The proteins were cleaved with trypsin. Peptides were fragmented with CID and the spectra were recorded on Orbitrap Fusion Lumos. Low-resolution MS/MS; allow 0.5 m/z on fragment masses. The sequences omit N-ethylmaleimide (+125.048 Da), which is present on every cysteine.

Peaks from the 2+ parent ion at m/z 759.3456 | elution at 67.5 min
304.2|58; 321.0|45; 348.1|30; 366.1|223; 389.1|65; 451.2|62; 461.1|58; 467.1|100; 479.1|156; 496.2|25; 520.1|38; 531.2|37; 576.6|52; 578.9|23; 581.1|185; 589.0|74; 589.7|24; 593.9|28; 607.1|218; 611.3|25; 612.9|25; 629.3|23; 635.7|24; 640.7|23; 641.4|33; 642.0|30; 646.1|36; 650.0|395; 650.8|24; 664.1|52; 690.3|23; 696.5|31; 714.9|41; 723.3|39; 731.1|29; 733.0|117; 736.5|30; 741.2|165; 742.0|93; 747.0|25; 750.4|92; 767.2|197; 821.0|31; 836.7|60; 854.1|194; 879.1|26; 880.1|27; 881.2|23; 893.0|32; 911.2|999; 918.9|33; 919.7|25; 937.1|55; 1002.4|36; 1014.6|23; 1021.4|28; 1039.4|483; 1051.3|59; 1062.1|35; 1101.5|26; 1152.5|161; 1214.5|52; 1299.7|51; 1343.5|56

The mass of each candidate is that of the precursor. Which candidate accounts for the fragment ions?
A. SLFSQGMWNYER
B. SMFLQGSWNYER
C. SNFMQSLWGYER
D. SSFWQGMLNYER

The answer is B.

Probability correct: 0.99
Assignments:
911.2: y7
1039.4: y8
650.0: y10(2+)
366.1: b3
607.1: b5
767.2: y5
854.1: y6
581.1: y4
1152.5: y9
479.1: b4
467.1: y3
750.4: parent-H2O(2+)
589.0: b5-H2O
451.2: a4
1051.3: b9
304.2: y2
461.1: b4-H2O
1343.5: b11
664.1: b6
1214.5: b10
520.1: y8(2+)
646.1: b6-H2O
348.1: b3-H2O
1021.4: y8-H2O